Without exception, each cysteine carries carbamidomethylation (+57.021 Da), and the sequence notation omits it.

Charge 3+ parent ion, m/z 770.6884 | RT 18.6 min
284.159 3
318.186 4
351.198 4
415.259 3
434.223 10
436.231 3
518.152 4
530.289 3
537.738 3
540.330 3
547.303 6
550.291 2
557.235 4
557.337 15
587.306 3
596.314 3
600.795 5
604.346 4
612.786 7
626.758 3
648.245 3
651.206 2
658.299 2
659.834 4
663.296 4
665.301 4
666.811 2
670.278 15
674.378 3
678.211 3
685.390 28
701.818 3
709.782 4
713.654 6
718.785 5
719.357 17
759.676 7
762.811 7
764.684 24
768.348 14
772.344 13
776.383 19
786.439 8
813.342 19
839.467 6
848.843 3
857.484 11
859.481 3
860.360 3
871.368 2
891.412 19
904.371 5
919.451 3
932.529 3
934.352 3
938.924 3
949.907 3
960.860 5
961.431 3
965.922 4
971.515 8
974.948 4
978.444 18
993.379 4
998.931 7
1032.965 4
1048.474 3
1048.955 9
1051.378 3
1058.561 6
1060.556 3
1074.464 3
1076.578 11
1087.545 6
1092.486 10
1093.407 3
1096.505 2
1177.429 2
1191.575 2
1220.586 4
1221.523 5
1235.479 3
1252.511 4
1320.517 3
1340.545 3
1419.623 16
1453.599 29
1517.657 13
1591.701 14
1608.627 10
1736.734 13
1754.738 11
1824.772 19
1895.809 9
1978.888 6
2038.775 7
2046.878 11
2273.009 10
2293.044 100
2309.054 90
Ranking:
  LTVTAAQTANSCNSDGN[Deamidated]GIADTK: strong, 95%
PTMs: deamidation on N17; Theoretical neutral mass: 2309.0441 Da; Precursor mass error: -0.3 ppm; Explained intensity: 45%; Bonds covered: 17 of 22; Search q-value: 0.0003; Precursor neutral mass: 2309.043 Da
What each peak is:
434.223: y4
547.303: y5
719.357: y7
776.383: y8
891.412: y9
978.444: y10
1092.486: y11
1252.511: y12
626.758: y12 2+
670.278: y13 2+
1453.599: y14
762.811: y15 2+
813.342: y16 2+
1824.772: y18
1895.809: y19
998.931: y20 2+
1048.474: y21 2+
415.259: b4
557.337: b6
685.390: b7
786.439: b8
857.484: b9
971.515: b10
1058.561: b11
1591.701: b16
530.289: y5-NH3
587.306: y6-NH3
1074.464: y11-H2O
537.738: y11-H2O 2+
1235.479: y12-NH3
718.785: y14-NH3 2+
1608.627: y16-NH3
1736.734: y17-NH3
904.371: y18-NH3 2+
839.467: b9-H2O
1517.657: b15-NH3
764.684: precursor-H2O 3+

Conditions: The sample was taken from Phytophthora nicotianae. Sample details: material: zoospore cell body membrane fraction; time: zoospore stage; medium: V8 liquid medium, then 2% water agar for 7 days, zoospores released in water; extract: membrane-enriched (Mem-PER), SDS-PAGE gel band in-gel tryptic digest. The proteins had been digested by trypsin. Recorded on timsTOF Pro.